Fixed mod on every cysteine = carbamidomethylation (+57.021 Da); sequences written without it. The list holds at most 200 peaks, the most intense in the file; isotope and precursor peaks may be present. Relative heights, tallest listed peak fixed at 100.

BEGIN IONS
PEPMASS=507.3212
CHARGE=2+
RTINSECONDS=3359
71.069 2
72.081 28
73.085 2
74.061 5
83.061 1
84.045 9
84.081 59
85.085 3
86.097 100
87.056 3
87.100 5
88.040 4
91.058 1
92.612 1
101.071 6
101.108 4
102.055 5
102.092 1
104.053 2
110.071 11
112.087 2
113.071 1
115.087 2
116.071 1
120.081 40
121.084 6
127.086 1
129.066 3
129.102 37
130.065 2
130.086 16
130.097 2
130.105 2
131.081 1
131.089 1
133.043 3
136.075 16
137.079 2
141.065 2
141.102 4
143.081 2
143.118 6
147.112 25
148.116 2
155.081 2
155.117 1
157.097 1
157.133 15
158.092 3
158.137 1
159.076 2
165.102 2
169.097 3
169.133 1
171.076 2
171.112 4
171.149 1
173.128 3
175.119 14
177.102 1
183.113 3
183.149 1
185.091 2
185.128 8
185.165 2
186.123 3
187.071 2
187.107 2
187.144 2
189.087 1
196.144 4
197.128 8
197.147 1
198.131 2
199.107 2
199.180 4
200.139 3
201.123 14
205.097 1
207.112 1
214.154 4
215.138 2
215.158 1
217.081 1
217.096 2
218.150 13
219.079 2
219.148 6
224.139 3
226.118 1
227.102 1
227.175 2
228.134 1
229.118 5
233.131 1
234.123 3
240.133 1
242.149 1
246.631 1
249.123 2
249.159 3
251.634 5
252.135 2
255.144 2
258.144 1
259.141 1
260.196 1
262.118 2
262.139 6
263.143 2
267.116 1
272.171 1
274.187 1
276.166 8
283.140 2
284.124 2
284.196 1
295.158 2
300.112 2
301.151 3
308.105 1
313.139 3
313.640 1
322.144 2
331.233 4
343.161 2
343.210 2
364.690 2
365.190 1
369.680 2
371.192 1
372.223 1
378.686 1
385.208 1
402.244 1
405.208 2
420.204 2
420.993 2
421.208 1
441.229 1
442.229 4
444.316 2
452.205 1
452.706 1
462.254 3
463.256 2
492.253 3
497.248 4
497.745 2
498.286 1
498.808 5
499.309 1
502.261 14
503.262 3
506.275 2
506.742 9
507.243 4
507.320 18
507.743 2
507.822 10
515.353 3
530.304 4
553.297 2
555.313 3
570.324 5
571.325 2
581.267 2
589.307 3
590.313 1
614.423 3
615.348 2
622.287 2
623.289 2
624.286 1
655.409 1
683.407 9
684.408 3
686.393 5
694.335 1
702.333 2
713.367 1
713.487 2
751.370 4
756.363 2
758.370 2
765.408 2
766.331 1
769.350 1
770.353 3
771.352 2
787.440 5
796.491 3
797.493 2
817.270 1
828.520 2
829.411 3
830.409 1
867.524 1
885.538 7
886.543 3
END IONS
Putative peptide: KGDVVAILAK (0.99)
Mods: none
Precursor error: -0.2 ppm
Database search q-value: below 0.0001
Source protein: SH3 domain containing 21 (sh3d21, A0A671XES5)
Protein positions: 236-245
Protein's organism: Sparus aurata
Neutral mass: 1012.628 Da
Residues whose order the peaks leave open: none
Peak labels:
* 72.08 = immonium V
* 73.09 = immonium V isotope
* 84.08 = immonium K-NH3
* 85.09 = immonium K-NH3 isotope
* 86.10 = immonium L/I
* 87.10 = immonium L/I isotope
* 88.04 = immonium D
* 101.11 = a1
* 129.10 = y1-H2O
* 130.09 = y1-NH3
* 147.11 = y1
* 148.12 = y1 isotope
* 169.10 = b2-NH3
* 186.12 = b2
* 200.14 = y2-H2O
* 201.12 = y2-NH3
* 218.15 = y2
* 283.14 = b3-H2O
* 284.12 = b3-NH3
* 284.20 = internal-VAI
* 301.15 = b3
* 331.23 = y3
* 371.19 = internal-GDVV
* 385.21 = internal-DVVA
* 444.32 = y4
* 498.81 = prec-NH3(2+)
* 499.31 = prec-NH3(2+) isotope
* 507.32 = prec(2+)
* 507.82 = prec(2+) isotope
* 515.35 = y5
* 553.30 = b6-NH3
* 570.32 = b6
* 571.33 = b6 isotope
* 614.42 = y6
* 655.41 = a7
* 683.41 = b7
* 684.41 = b7 isotope
* 713.49 = y7
* 796.49 = b8
* 797.49 = b8 isotope
* 828.52 = y8
* 867.52 = b9
* 885.54 = y9
* 886.54 = y9 isotope
Apparently also in the isolation window: DLTGVQNLR (2+), giving y1 175.12, b2 229.12, y3 402.24, y4 530.30, y6 686.39, y7 787.44

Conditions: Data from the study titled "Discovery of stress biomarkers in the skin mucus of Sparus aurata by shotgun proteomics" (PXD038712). The origin of the sample is Sparus aurata. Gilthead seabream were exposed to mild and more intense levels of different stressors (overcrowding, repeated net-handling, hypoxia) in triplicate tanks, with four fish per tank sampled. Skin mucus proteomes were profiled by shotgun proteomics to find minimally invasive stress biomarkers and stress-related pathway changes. Experimental condition: material: skin mucus; treatment: hypoxia. Protease for the digest: trypsin. Instrument | Q Exactive.